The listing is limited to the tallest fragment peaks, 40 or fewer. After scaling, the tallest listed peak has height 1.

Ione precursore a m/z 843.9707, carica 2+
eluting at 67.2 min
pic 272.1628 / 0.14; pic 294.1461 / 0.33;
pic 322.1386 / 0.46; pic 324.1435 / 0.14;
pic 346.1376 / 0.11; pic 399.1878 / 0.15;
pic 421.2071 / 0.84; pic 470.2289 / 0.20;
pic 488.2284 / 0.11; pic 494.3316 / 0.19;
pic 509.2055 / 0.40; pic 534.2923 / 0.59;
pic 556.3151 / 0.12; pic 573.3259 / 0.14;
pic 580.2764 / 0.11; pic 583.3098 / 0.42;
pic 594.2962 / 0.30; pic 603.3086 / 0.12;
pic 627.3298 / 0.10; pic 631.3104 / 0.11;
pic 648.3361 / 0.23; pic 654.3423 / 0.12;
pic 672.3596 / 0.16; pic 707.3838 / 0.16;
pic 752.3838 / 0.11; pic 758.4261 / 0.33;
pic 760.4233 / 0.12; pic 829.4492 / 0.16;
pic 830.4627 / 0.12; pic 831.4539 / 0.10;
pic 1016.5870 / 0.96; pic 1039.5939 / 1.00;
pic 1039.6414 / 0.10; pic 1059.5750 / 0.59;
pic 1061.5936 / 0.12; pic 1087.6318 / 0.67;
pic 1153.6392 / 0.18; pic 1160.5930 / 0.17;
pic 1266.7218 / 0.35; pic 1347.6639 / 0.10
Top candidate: [Carbamidomethyl]-TYVLNPLAPEFIPR
Probability correct: 40%
Observed mass: 1685.927 Da
Explained peaks: a2 at 294.1461; b2 at 322.1386; b3 at 421.2071; b4 at 534.2923; b5-17 at 631.3104; b5 at 648.3361; y6 at 758.4261; y7 at 829.4492; y9 at 1039.5939; y10 at 1153.6392; y11 at 1266.7218

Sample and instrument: Sample organism: Homo sapiens. Conditions of this sample: strain: FreeStyle 293-F; material: cells; treatment: biotinylated GCGR antagonist; dose: 1 µM; time: 10 min. The protease used was trypsin.